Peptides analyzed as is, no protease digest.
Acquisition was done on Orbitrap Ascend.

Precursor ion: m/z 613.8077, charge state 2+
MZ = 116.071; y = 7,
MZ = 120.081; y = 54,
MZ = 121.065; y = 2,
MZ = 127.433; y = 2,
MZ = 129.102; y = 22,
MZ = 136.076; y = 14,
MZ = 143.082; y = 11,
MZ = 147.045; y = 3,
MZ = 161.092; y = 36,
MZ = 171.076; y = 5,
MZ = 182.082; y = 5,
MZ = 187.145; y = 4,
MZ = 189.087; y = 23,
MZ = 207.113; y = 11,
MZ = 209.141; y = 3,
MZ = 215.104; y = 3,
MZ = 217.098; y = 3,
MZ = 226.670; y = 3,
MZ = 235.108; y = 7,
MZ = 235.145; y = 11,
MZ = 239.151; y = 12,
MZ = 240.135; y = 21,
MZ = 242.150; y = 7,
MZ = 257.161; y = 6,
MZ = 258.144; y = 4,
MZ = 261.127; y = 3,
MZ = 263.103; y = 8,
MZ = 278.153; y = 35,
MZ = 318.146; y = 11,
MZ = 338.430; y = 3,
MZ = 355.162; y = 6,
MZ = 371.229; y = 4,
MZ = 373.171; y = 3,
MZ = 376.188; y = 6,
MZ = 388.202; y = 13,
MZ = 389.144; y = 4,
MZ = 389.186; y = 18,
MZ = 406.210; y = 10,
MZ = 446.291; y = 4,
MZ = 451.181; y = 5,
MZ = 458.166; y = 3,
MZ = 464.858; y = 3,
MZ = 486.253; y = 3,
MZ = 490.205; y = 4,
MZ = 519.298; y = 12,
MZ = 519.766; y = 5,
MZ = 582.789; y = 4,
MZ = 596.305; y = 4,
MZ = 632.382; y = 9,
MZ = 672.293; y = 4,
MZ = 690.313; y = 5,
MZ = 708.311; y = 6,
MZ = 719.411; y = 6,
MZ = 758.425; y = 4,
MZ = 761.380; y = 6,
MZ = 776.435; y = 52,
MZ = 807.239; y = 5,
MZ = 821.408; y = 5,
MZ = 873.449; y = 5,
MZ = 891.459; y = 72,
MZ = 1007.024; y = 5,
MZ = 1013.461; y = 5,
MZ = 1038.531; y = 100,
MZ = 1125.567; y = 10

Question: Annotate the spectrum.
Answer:
- imm(F), 120.08
- a2, 161.09
- b2-H2O, 171.08
- b2, 189.09
- int(SF-CO), 207.11
- int(SF-H2O), 217.10
- int(SF), 235.11
- int(GSL-H2O), 240.14
- int(IQ), 242.15
- int(QK), 257.16
- int(GSL), 258.14
- y2-NH3, 261.13
- int(FD), 263.10
- y2, 278.15
- b3-H2O, 318.15
- int(GSLI), 371.23
- int(DGSL), 373.17
- y3-H2O, 388.20
- y3-NH3, 389.19
- y3, 406.21
- b4, 451.18
- y4, 519.30
- y9++, 519.77
- y5, 632.38
- b7-H2O, 690.31
- b7, 708.31
- y6, 719.41
- y7-H2O, 758.43
- y7, 776.44
- b8, 821.41
- y8-H2O, 873.45
- y8, 891.46
- y9, 1038.53
- y10, 1125.57

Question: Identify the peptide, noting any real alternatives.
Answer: TSFDGSLIQKM
Conf.: 99%
Lower-ranked matches: none found

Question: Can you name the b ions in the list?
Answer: b2, b4, b7 and b8.

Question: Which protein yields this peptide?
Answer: Transcriptional regulator Kaiso (ZBTB33, Q86T24), residues 365 to 375.

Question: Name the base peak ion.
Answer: m/z 1038.531: y9, the last 9 residues (FDGSLIQKM), charge 1+.

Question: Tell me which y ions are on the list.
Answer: y2, y3, y4, y5, y6, y7, y8, y9 and y10.